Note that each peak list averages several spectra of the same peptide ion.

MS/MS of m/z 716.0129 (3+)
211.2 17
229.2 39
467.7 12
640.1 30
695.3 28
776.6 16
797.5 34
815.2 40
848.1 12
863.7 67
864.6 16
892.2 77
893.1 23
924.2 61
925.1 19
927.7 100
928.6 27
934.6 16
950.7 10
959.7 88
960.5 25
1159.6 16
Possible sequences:
1) EVAGPM[Oxidation]VMRPQHGVEFSMK | low, 60%
2) EVAGPMVM[Oxidation]RPQHGVEFSMK | very low, 25%
Positional isomers that this scan does not fully resolve.
Fragment assignments, assuming the first: 959.7 is y_17 2+ | 924.2 is y_16 2+ | 229.2 is b_2 | 797.5 is y_7 | 640.1 is y_17 3+ | 695.3 is b_13-H2O 2+ or b_13-NH3 2+ | 211.2 is b_2-H2O | 1159.6 is y_10 | 934.6 is y_8 | 467.7 is y_8 2+ | 950.7 is y_17-H2O 2+

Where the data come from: Sample origin: Zea mays. For these spectra the fragmentation method was HCD. MS2 resolution: low (0.5 m/z tolerance).